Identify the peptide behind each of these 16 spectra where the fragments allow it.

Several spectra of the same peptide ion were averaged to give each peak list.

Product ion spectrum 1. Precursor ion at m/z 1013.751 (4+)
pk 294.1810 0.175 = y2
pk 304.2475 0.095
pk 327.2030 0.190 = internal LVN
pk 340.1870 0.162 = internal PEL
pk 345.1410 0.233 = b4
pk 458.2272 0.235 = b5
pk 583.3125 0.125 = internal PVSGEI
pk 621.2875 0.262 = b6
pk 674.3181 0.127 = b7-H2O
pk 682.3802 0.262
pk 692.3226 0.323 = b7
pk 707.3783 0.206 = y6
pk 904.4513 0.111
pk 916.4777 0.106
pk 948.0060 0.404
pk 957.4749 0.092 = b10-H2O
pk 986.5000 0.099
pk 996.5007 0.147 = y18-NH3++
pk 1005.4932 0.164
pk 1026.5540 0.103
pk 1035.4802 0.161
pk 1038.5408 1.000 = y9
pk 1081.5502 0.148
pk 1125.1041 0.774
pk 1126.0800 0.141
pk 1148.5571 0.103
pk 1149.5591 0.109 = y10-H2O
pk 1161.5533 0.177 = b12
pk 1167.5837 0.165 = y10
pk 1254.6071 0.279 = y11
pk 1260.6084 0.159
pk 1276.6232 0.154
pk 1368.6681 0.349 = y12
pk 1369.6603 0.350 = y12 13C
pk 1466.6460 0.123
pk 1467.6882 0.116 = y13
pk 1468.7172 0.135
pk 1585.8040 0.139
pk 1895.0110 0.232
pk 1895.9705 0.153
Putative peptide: AASDIYAPVSGEIVAVNDALSDSPELVNSEPYAGGWIFK, probable

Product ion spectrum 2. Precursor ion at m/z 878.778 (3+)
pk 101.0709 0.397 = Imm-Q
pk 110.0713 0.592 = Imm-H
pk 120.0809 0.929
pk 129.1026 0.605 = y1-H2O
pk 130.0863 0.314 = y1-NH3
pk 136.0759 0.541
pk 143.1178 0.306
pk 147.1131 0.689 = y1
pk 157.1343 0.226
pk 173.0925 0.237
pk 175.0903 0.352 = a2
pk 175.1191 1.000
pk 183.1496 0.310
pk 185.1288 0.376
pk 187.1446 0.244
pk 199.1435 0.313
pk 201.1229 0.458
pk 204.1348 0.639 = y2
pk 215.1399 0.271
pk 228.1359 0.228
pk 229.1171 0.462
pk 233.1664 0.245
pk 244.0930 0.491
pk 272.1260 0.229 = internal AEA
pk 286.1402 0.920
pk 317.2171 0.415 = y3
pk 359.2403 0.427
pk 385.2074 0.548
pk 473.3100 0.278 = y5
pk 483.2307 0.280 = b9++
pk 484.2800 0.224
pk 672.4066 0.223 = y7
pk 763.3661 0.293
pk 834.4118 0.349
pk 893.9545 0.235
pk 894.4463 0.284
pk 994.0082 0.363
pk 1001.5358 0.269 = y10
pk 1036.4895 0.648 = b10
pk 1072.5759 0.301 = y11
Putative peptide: AMPEHTINAAIDQAVAEAEAQGVIGK, probable

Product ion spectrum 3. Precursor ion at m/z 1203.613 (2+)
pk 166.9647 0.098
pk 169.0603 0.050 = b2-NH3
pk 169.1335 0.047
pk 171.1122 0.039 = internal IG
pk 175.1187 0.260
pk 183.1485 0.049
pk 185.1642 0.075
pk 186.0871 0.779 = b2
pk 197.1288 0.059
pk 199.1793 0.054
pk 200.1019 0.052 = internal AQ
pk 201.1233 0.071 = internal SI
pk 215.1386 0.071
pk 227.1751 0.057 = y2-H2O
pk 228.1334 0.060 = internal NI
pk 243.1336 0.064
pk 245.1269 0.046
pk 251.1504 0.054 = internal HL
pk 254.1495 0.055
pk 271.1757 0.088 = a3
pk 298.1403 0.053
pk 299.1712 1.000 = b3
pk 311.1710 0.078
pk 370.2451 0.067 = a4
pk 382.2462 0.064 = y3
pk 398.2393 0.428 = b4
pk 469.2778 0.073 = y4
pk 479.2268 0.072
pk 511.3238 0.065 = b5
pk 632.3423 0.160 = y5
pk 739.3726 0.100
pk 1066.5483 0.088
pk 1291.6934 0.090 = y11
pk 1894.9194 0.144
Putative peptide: ANIVIGDN[+0.9840]TTDSIAQFIYSHLI, probable

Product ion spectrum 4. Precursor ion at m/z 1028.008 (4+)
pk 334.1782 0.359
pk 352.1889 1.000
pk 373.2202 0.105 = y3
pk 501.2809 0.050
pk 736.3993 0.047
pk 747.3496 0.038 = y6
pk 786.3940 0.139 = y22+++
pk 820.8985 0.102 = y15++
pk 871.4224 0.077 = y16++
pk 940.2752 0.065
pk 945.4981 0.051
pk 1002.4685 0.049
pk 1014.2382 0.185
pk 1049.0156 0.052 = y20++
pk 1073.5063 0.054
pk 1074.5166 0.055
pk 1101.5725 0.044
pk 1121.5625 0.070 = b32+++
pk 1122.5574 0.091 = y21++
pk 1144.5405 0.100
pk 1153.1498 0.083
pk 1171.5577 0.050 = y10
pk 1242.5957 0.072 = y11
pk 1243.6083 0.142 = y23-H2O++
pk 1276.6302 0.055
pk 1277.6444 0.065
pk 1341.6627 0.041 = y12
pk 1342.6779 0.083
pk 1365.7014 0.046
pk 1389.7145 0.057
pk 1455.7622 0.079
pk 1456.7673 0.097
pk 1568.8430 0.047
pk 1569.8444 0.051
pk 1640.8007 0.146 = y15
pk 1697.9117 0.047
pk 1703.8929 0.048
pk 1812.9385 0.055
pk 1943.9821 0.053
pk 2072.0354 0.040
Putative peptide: AN[+0.9840]ISDSYVLLRDGEAFLFGANITPMAVASTHVVC[+57.0215]DPTR, probable

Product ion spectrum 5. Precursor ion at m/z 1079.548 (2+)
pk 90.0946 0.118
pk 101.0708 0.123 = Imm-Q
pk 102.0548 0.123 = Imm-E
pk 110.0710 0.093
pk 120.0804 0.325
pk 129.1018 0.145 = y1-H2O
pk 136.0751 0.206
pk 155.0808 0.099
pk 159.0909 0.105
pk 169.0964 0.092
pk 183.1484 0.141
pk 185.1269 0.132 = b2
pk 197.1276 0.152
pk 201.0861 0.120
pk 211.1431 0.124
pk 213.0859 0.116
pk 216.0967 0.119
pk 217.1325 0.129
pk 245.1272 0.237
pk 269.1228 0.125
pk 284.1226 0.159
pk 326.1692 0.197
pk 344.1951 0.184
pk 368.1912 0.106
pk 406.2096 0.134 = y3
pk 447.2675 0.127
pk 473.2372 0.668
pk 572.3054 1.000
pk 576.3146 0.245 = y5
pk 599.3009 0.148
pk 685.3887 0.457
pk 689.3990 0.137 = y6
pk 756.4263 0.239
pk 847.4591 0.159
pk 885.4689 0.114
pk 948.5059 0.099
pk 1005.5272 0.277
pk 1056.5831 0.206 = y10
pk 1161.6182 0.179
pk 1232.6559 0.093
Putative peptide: AIAMVESDDVAPGNVLGIMQK, probable

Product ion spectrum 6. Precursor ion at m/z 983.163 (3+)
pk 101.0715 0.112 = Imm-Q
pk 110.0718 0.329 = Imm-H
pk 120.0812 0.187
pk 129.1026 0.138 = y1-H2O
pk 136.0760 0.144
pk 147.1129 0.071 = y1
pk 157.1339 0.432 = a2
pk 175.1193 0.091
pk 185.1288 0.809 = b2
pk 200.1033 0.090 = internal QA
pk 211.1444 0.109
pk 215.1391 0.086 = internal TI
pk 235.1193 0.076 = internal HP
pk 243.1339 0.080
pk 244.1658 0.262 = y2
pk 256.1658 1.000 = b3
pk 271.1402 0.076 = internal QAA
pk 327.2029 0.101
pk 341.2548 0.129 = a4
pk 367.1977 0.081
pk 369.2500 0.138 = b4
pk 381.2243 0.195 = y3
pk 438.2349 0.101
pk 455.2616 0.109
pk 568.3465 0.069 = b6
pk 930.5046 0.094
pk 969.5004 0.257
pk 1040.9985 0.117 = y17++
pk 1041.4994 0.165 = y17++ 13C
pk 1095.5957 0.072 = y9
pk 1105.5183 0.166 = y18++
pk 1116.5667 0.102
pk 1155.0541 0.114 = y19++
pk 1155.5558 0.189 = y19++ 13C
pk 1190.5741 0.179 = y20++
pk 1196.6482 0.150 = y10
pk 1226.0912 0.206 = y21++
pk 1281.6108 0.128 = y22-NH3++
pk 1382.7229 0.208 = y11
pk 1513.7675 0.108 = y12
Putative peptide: ALALQAAVEGC[+57.0215]VNHMWTISC[+57.0215]LQLHPK, secure

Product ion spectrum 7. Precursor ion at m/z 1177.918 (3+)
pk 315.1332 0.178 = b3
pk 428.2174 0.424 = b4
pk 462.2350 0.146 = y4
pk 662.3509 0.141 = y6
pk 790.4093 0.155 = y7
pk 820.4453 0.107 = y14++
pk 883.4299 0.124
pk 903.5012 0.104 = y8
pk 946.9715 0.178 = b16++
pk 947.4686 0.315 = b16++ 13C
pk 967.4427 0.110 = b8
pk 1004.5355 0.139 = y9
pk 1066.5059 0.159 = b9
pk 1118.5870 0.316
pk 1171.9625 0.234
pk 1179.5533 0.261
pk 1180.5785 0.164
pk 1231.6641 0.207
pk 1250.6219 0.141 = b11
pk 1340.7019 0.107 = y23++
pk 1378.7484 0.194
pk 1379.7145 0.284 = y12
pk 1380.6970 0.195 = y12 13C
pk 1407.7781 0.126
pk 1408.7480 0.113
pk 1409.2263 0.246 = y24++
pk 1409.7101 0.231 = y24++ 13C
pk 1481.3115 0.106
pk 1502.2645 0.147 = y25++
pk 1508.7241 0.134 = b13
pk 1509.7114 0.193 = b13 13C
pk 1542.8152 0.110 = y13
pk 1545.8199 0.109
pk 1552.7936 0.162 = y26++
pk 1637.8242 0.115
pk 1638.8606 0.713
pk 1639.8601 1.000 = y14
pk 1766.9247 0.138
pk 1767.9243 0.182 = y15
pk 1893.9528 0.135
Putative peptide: ANELTWHDVLAEEKQQPYFLN[+0.9840]TLQTVASER, uncertain; alternatively ANELTWHDVLAEEKQ[+0.9840]QPYFLNTLQTVASER, outside chance; alternatively ANELTWHDVLAEEKQQ[+0.9840]PYFLNTLQTVASER, outside chance

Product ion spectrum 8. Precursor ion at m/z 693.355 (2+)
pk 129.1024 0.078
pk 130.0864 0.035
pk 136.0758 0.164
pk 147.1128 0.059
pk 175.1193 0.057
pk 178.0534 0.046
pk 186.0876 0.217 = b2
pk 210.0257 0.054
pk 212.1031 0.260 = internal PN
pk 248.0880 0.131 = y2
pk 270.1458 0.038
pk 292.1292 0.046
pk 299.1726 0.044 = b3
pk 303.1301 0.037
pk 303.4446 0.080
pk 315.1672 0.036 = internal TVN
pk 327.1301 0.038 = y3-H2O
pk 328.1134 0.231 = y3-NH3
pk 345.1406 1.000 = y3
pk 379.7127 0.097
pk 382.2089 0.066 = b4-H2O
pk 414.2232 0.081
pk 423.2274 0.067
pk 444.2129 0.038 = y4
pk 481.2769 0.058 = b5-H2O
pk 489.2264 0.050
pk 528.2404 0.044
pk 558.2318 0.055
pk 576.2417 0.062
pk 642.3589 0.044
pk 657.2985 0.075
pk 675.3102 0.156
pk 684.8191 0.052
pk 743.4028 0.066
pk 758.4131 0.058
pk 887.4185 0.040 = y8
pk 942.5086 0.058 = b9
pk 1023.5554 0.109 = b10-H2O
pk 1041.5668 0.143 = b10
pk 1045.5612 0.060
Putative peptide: ANITVNKNSVPND, secure

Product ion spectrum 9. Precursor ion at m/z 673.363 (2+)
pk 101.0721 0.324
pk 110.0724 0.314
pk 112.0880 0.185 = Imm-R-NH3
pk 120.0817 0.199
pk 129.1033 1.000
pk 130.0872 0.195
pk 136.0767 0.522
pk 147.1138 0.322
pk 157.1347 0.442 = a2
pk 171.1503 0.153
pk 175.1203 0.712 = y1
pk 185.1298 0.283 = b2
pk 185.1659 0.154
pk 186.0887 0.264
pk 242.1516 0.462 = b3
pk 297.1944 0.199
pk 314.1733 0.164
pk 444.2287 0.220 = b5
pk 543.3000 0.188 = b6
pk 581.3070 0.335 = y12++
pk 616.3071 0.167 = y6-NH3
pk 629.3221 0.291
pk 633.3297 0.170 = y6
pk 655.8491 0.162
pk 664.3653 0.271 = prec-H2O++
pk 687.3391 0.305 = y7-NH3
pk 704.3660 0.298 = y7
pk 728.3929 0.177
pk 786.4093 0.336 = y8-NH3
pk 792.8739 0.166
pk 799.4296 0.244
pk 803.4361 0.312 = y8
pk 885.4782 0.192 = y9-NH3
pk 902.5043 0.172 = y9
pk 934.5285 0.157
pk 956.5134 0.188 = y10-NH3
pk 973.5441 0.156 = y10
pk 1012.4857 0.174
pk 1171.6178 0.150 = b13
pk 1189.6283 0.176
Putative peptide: ALGMAVVAMGGGRR, secure

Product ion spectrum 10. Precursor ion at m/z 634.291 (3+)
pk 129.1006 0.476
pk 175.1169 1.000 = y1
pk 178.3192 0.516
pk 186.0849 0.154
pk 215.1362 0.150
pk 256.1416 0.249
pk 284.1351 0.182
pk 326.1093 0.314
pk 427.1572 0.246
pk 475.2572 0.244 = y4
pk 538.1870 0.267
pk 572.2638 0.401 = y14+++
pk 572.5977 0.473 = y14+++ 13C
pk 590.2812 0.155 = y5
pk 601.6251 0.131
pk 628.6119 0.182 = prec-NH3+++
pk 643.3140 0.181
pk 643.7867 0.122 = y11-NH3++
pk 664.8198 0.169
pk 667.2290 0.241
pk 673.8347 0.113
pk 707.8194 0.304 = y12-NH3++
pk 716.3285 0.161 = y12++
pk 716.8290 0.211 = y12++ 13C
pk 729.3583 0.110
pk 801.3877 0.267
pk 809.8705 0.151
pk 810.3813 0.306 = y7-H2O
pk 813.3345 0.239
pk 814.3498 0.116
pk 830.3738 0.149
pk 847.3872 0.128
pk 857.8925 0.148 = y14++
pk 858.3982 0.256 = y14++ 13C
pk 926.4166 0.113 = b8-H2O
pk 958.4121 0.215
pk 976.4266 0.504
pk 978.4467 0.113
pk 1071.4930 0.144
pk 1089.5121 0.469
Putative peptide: AN[+0.9840]PWQQFAETHN[+0.9840]KGDR, probable

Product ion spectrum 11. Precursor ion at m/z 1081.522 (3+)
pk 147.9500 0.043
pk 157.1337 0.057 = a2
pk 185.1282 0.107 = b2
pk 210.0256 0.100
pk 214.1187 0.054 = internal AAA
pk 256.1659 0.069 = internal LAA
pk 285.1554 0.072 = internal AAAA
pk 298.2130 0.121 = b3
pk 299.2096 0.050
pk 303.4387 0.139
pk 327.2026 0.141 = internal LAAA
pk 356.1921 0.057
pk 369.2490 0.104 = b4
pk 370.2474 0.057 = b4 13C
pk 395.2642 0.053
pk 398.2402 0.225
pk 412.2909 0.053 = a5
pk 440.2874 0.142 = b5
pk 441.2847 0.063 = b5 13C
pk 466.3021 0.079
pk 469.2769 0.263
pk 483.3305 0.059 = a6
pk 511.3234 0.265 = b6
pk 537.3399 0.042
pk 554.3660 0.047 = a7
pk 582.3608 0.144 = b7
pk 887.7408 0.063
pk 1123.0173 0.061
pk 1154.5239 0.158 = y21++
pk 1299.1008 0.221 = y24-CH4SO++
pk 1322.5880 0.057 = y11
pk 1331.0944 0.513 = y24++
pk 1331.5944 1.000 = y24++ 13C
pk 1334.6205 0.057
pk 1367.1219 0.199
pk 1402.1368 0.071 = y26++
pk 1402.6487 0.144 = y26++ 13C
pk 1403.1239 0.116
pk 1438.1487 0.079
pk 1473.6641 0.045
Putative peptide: AILAAAAPQQPVASTQSEADRIM[+15.9949]AC[+57.0215]EEANGR, probable

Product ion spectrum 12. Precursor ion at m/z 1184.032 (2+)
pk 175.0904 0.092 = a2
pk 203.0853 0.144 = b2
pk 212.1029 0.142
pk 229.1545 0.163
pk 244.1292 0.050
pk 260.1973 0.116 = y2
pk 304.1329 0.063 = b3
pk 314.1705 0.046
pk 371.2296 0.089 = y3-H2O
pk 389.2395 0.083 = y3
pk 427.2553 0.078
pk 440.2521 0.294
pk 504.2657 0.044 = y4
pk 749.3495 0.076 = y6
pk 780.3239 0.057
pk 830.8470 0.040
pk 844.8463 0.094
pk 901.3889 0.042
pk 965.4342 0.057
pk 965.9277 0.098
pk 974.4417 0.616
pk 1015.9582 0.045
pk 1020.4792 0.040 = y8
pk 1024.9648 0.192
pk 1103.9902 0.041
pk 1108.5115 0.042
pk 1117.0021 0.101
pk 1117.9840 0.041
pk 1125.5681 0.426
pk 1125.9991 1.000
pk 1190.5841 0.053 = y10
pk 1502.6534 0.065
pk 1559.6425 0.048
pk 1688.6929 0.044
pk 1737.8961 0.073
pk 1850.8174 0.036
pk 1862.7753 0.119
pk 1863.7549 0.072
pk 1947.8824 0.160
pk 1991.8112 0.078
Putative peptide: AMTPGC[+57.0215]TVQAC[+57.0215]GLRDNMDELK, probable

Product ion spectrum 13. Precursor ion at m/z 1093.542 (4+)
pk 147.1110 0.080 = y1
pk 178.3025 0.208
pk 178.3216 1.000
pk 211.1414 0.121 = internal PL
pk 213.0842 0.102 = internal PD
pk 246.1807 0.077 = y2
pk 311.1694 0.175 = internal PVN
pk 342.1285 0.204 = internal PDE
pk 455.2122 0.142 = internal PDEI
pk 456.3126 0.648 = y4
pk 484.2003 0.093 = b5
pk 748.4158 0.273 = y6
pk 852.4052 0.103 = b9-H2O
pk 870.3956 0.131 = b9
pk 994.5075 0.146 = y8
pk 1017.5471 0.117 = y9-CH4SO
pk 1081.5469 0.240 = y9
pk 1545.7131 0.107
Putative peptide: AAPDEITTAWPVNVGPLNPHLYTPNQM[+15.9949]FAQSM[+15.9949]VYEPLVK, uncertain

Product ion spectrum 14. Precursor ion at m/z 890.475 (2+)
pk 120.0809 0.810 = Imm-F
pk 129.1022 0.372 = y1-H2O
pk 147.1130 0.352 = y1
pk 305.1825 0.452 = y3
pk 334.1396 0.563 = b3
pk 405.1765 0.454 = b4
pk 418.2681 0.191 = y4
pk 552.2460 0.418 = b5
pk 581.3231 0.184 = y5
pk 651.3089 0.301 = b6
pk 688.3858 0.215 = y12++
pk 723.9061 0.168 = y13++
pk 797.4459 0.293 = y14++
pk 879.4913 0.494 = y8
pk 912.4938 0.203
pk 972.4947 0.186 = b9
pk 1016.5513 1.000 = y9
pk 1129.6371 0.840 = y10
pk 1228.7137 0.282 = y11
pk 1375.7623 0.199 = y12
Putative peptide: ADFAFVLHALNYLSAK, secure

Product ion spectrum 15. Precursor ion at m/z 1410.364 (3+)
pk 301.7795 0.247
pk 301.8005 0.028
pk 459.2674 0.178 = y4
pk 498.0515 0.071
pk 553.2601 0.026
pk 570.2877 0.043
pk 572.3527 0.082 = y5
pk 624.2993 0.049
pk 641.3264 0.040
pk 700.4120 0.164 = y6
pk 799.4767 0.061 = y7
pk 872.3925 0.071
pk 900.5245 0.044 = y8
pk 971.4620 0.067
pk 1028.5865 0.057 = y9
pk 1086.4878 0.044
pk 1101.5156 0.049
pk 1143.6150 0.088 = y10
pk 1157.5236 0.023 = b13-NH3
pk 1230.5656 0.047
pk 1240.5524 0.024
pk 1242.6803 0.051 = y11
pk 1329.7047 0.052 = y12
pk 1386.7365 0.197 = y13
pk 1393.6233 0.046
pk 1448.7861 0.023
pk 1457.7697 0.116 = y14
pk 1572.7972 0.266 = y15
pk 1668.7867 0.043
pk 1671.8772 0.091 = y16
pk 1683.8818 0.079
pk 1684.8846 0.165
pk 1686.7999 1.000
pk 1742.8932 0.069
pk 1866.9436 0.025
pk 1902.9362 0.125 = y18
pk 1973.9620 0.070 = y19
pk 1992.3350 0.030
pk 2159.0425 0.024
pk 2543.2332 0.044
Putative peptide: AALADTTTVN[+0.9840]GGTVHFKGEVVN[+0.9840]AAC[+57.0215]AVDAGSVDQTVQLGQVR, probable

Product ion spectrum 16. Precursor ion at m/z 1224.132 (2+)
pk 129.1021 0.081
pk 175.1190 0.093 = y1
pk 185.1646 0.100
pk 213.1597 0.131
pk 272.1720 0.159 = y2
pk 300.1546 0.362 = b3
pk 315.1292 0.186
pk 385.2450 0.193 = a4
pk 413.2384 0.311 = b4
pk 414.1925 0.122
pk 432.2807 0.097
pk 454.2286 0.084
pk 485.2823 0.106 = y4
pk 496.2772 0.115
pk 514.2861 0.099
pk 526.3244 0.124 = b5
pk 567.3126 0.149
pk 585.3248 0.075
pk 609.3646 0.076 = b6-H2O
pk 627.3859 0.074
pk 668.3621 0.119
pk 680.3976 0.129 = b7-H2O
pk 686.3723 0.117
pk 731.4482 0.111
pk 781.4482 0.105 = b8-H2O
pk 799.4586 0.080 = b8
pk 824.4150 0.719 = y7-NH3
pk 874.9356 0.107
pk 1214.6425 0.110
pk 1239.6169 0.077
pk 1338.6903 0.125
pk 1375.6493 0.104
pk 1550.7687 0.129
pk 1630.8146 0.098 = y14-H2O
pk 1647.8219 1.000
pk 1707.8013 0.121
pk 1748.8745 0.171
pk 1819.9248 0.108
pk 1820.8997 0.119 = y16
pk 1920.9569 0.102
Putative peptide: ALDILTATPPDVFN[+0.9840]HNLENVPR, uncertain; alternatively ALDILTATPPDVFNHN[+0.9840]LENVPR, uncertain

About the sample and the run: The sample was sourced from Escherichia coli. The peptide ions were fragmented by HCD.